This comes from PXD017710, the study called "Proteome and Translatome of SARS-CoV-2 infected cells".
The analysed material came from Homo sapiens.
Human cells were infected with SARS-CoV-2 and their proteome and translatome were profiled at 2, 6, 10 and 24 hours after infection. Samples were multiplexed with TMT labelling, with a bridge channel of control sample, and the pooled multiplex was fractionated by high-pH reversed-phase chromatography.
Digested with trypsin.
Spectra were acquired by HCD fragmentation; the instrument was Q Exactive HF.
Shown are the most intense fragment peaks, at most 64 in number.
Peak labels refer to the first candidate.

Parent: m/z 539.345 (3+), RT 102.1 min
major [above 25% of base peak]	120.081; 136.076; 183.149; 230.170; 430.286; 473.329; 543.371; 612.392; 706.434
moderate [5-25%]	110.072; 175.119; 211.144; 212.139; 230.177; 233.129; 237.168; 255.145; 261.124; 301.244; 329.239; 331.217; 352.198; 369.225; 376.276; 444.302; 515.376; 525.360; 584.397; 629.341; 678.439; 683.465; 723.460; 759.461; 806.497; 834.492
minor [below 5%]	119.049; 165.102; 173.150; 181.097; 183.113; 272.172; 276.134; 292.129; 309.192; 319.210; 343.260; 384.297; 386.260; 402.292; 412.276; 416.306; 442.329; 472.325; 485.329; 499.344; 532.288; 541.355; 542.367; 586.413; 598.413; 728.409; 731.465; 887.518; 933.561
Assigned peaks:
  376.28 y1
  473.33 y2
  237.17 y2 2+
  586.41 y3
  683.47 y4
  329.24 b1
  430.29 b2
  543.37 b3
  706.43 b4
  834.49 b5
  933.56 b6
  412.28 b2-H2O
  525.36 b3-H2O
  301.24 a1
  402.29 a2
  515.38 a3
  678.44 a4
  806.50 a5
  183.15 internal PL-CO
  211.14 internal PL
  292.13 internal YQ
  136.08 imm(Y)
  230.17 whole tag
Proposed peptides: {"(tmt)-VTIYQVPLPK(tmt)": "99%"}
Calculated mass: 1615.0115 Da; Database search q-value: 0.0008; Source protein: Evolutionarily conserved signaling intermediate in Toll pathway, mitochondrial (ECSIT, Q9BQ95); Taxon: Homo sapiens; Precursor neutral mass: 1615.013 Da; Residues the ladder does not order: none